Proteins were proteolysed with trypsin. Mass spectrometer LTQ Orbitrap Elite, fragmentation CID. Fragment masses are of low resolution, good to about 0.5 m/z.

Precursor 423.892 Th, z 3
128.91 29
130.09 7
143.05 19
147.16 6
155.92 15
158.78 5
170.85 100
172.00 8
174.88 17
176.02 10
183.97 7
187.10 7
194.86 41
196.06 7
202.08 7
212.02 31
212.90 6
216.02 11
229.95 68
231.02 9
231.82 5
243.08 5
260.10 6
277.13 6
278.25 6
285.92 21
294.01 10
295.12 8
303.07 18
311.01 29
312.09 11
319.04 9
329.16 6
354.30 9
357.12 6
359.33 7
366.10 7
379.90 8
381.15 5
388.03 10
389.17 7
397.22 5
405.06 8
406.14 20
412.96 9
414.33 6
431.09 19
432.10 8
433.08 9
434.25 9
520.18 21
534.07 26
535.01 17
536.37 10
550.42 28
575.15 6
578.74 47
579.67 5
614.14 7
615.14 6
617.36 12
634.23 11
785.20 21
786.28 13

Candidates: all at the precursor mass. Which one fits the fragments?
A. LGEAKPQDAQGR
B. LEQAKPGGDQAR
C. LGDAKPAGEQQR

Option C, LGDAKPAGEQQR.

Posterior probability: 99%
Annotation:
b2: 170.85
y11(2+): 578.74
y10(2+): 550.42
b3: 285.92
y7: 785.20
a2: 143.05
y3: 431.09
y2: 303.07
y1: 174.88
y7 13C: 786.28
y3(2+): 216.02
y3-18: 412.96
b4: 357.12
b5(2+): 243.08